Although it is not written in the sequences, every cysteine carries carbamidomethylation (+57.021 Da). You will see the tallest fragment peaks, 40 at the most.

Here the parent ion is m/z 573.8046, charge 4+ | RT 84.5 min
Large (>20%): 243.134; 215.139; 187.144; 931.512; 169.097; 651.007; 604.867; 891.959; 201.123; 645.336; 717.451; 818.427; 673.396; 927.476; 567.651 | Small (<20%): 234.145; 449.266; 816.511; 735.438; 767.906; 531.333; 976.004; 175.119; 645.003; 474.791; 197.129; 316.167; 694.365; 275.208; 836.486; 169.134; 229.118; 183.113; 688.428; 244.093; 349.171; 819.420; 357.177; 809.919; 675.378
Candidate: IEVPAFTFGKDNHTAEFLKK
How sure: 0.99
Modifications: none
Chemical formula: C107H162N26O30
Monoisotopic mass: 2291.1950 Da
Error: -2.5 ppm
Matched intensity: 54%
Bonds covered: 10 of 19
Protein match: Elongation factor 1-gamma (NEMVEDRAFT_v1g178546, A7RIW1)
Residues: 29-48
Organism: Nematostella vectensis
Measured neutral mass: 2291.189 Da
Residues whose order the peaks leave open: I1-E2, G9-H13, A15-L18
Matched peaks: 243.134 b2+, 215.139 a2+, 169.097 internal PA, 651.007 y17+++, 891.959 y15++, 201.123 internal EV-CO, 818.427 y14++, 927.476 y16++, 735.438 y6+, 767.906 y13++, 976.004 y17++, 197.129 internal VP, 316.167 internal PAF, 694.365 y12++, 275.208 y2+, 836.486 y7+, 169.134 internal VP-CO, 229.118 internal EV, 809.919 y14-NH3++

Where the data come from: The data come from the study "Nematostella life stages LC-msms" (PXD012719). The sample comes from Nematostella vectensis. Protease used: trypsin. For these measurements the instrument was Q Exactive and fragmentation was done by HCD.